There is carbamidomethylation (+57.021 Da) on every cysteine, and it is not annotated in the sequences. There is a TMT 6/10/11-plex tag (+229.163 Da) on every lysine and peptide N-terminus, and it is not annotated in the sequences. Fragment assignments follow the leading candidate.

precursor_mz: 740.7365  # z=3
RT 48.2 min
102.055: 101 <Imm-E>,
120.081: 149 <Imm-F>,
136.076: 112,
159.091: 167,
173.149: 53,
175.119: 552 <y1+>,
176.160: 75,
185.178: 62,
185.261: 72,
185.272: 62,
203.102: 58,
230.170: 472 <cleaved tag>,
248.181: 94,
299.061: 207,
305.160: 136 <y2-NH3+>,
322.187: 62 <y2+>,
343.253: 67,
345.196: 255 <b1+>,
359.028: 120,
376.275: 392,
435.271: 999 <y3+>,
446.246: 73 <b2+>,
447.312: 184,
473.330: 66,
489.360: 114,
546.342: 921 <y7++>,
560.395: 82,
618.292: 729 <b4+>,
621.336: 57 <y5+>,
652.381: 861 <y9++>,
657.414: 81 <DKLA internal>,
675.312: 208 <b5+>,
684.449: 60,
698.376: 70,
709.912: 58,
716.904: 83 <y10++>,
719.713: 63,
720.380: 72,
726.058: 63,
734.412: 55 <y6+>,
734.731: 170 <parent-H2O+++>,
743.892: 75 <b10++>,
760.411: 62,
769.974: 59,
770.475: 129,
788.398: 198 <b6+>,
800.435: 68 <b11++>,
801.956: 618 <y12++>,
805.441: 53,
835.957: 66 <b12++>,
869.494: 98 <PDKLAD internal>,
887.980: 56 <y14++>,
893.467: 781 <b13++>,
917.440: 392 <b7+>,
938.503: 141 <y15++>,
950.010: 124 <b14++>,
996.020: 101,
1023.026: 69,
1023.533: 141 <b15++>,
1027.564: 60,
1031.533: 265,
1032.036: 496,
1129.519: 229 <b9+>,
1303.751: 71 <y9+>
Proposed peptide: DTGDGIEPDKLADIFR
Probability correct: 0.99
Lower-ranked matches: none found
Molecular formula: C92[13C]8H160N22[15N]2O32; Theoretical neutral mass: 2219.1840 Da; Mass error: +1.7 ppm; Explained intensity: 71%; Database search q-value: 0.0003; Species: Oceanidesulfovibrio marinus

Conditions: The sample was sourced from Oceanidesulfovibrio marinus. The sample: run type: fraction series; strain: CS1; material: cells. Proteolytic enzyme: trypsin. The fragmentation method was HCD, and the measurements were made on Q Exactive Plus.